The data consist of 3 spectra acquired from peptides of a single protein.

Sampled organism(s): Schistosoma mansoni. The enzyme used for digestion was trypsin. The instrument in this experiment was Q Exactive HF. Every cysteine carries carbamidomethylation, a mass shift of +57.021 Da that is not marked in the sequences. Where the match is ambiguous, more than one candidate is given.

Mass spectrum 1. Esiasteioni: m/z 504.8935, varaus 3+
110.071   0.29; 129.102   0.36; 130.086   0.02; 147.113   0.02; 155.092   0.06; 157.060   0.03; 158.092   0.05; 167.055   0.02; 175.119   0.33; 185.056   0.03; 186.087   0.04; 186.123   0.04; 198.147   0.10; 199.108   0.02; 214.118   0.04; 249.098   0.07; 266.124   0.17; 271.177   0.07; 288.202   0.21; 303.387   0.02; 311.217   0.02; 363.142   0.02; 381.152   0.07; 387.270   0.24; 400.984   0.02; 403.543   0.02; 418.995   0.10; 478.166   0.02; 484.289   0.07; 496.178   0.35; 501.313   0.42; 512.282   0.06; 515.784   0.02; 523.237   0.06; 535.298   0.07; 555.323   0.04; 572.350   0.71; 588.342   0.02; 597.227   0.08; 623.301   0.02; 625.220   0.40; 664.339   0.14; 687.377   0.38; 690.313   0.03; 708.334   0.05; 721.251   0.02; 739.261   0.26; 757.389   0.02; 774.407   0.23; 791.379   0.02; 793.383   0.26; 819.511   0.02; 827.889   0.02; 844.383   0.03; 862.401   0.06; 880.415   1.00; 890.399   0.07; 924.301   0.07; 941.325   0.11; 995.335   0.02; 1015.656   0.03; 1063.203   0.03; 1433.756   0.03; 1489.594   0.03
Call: HQDDENSDANVIR
Certainty: 99%
Peak labels:
| m/z | ion |
|---|---|
| 110.071 | H immonium |
| 158.092 | y1-NH3 |
| 175.119 | y1 |
| 186.087 | AN internal |
| 186.123 | NV-CO internal |
| 214.118 | NV internal |
| 249.098 | b2-NH3 |
| 266.124 | b2 |
| 271.177 | y2-NH3 |
| 288.202 | y2 |
| 363.142 | b3-H2O |
| 381.152 | b3 |
| 387.270 | y3 |
| 478.166 | b4-H2O |
| 484.289 | y4-NH3 |
| 496.178 | b4 |
| 501.313 | y4 |
| 555.323 | y5-NH3 |
| 572.350 | y5 |
| 597.227 | a5 |
| 625.220 | b5 |
| 687.377 | y6 |
| 721.251 | b6-H2O |
| 739.261 | b6 |
| 757.389 | y7-NH3 |
| 774.407 | y7 |
| 924.301 | b8-NH3 |
| 941.325 | b8 |
| 995.335 | b9-NH3 |

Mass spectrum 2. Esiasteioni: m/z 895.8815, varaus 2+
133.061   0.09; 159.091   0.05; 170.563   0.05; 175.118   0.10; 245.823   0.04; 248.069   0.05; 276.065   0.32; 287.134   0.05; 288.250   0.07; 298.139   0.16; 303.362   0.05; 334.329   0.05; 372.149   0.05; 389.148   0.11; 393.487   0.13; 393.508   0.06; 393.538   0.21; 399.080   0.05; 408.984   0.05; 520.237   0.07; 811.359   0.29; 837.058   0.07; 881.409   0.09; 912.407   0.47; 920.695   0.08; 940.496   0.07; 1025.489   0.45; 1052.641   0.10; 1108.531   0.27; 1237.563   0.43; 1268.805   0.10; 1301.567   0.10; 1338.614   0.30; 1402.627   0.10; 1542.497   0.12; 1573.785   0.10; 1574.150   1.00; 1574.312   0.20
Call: DCLTEM(+15.99)LTYQESER
Certainty: 99%
Peak labels:
| m/z | ion |
|---|---|
| 175.118 | y1 |
| 248.069 | a2 |
| 276.065 | b2 |
| 287.134 | y2-NH3 |
| 389.148 | b3 |
| 520.237 | y4 |
| 811.359 | y6 |
| 912.407 | y7 |
| 1025.489 | y8 |
| 1108.531 | y9-CH4SO |
| 1237.563 | y10-CH4SO |
| 1301.567 | y10 |
| 1338.614 | y11-CH4SO |
| 1402.627 | y11 |

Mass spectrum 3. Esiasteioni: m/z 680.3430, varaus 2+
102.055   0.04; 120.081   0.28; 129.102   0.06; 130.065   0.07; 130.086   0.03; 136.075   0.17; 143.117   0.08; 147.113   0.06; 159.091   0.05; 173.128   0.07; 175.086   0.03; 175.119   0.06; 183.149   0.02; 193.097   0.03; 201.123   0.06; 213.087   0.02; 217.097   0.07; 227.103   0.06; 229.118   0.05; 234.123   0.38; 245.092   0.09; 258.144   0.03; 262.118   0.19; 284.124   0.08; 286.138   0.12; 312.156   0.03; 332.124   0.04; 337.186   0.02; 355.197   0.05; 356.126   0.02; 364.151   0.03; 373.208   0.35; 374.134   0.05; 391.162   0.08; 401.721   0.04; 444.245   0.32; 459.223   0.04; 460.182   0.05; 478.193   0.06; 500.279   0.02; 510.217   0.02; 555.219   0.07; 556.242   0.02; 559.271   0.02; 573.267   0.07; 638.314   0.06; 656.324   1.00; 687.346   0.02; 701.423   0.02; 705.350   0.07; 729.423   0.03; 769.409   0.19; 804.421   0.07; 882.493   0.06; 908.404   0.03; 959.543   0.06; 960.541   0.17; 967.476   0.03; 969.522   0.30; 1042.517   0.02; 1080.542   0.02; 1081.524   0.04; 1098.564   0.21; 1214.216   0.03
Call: NFESLIPDAPEK
Certainty: 99%
Peak labels:
| m/z | ion |
|---|---|
| 102.055 | E immonium |
| 120.081 | F immonium |
| 129.102 | y1-H2O |
| 130.086 | y1-NH3 |
| 147.113 | y1 |
| 173.128 | SL-CO internal |
| 201.123 | SL internal |
| 213.087 | PD internal |
| 227.103 | PE internal |
| 234.123 | a2 |
| 245.092 | b2-NH3 |
| 258.144 | y2-H2O |
| 262.118 | b2 |
| 284.124 | PDA internal |
| 355.197 | y3-H2O |
| 364.151 | FES internal |
| 373.208 | y3 |
| 374.134 | b3-NH3 |
| 391.162 | b3 |
| 444.245 | y4 |
| 460.182 | b4-H2O |
| 478.193 | b4 |
| 510.217 | PDAPE internal |
| 559.271 | y5 |
| 573.267 | b5-H2O |
| 638.314 | y6-H2O |
| 656.324 | y6 |
| 769.409 | y7 |
| 882.493 | y8 |
| 969.522 | y9 |
| 1098.564 | y10 |

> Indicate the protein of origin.
Coatomer subunit beta (A0A3Q0KKR9).

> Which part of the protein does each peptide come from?
NFESLIPDAPEK (164-175), DCLTEMLTYQESER (689-702), HQDDENSDANVIR (1023-1035).

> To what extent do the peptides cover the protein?
They cover 4% of the protein, 39 of its 1048 residues.